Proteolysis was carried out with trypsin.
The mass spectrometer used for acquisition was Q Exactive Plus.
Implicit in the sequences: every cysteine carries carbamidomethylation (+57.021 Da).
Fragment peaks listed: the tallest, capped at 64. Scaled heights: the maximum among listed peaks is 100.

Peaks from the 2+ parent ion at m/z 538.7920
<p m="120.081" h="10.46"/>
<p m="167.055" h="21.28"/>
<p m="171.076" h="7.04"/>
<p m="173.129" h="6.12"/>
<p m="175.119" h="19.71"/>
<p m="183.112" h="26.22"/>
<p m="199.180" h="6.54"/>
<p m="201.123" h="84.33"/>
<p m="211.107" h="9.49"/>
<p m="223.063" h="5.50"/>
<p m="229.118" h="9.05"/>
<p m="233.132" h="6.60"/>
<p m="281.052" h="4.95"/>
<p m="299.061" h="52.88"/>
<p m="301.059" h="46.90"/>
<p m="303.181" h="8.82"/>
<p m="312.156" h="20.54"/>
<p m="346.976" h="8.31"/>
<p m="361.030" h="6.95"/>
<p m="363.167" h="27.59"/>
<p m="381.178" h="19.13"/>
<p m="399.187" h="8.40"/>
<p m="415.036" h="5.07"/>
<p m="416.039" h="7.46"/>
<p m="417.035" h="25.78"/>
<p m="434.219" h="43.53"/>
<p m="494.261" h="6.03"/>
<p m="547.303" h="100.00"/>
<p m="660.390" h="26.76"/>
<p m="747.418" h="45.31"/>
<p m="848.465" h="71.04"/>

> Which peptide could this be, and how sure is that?
EVTSILMQR
Posterior probability: 0.99

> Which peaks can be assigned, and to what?
m/z 175.119: y1
m/z 303.181: y2
m/z 434.219: y3
m/z 547.303: y4
m/z 660.390: y5
m/z 747.418: y6
m/z 848.465: y7
m/z 229.118: b2
m/z 211.107: b2-H2O
m/z 312.156: b3-H2O
m/z 399.187: b4-H2O
m/z 201.123: a2

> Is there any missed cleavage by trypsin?
No, none.

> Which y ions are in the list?
y1, y2, y3, y4, y5, y6 and y7.